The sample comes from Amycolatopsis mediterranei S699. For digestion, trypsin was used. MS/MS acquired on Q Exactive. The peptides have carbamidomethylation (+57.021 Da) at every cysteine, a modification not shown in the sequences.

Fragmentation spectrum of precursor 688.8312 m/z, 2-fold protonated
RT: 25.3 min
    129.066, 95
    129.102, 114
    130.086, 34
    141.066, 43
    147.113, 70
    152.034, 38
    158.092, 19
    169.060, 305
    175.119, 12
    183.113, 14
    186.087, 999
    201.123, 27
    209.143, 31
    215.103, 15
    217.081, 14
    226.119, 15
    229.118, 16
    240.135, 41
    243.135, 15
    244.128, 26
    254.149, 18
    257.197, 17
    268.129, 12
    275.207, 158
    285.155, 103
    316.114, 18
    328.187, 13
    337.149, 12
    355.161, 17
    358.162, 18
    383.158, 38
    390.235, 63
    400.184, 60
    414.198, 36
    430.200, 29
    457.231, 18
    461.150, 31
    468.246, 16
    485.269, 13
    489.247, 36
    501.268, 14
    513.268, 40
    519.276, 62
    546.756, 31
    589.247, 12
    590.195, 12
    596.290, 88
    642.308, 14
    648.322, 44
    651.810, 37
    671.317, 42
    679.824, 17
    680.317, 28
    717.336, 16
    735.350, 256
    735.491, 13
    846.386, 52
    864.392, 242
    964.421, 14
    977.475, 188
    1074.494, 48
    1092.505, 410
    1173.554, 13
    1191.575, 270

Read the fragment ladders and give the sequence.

The precursor at m/z 688.8312, charge 2+, has a neutral mass of 1375.648 Da.

From the C-terminus, the y series, with water plus one proton (19.018) as its origin:
y1 147.113: +128.095 = K
y2 275.207: +128.094 = K
y3 390.235: +115.028 = D
y4 519.276: +129.041 = E
y5 648.322: +129.046 = E
y6 735.350: +87.028 = S
y7 864.392: +129.042 = E
y8 977.475: +113.083 = L/I
y9 1092.505: +115.030 = D
y10 1191.575: +99.070 = V
From the final y ion to the full peptide (MH+): 185.08 = a gap, perhaps A + N, or G + Q

b ladder, read from the N-terminal end, beginning with a proton (1.007):
b2 186.087: +185.080 = a gap, perhaps A + N, or G + Q
b3 285.155: +99.068 = V
b4 400.184: +115.029 = D
b5 513.268: +113.084 = L/I
b6 642.308: +129.040 = E

Putting the steps together: <185.080>VDLESEEDKK. This is not a full sequence. L stands for leucine or isoleucine, which have the same mass.

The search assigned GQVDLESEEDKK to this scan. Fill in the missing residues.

GQ weighs 185.080, for the gap of 185.080.
Total: 1375.647 Da calculated, 1375.648 Da from the precursor.

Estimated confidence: 99%
Peak identities: {"186.087": "b(2)+", "1092.505": "y(9)+", "169.060": "b(2)-NH3+", "1191.575": "y(10)+", "735.350": "y(6)+", "864.392": "y(7)+", "977.475": "y(8)+", "275.207": "y(2)+", "129.102": "y(1)-H2O+", "285.155": "b(3)+", "596.290": "y(10)++", "147.113": "y(1)+", "390.235": "y(3)+", "519.276": "y(4)+", "400.184": "b(4)+", "846.386": "y(7)-H2O+", "1074.494": "y(9)-H2O+", "648.322": "y(5)+", "513.268": "b(5)+", "383.158": "b(4)-NH3+", "651.810": "y(11)-NH3++", "489.247": "y(8)++", "130.086": "y(1)-NH3+", "461.150": "int SEED", "546.756": "y(9)++", "680.317": "precursor-NH3++", "201.123": "int DL-CO", "244.128": "int DK", "158.092": "a(2)+", "457.231": "int VDLE", "358.162": "int DLE", "257.197": "y(2)-H2O+", "679.824": "precursor-H2O++", "717.336": "y(6)-H2O+", "229.118": "int DL", "243.135": "int LE", "215.103": "int VD", "501.268": "y(4)-H2O+", "217.081": "int ES", "642.308": "b(6)+", "1173.554": "y(10)-H2O+", "328.187": "int VDL", "485.269": "a(5)+", "268.129": "b(3)-NH3+"}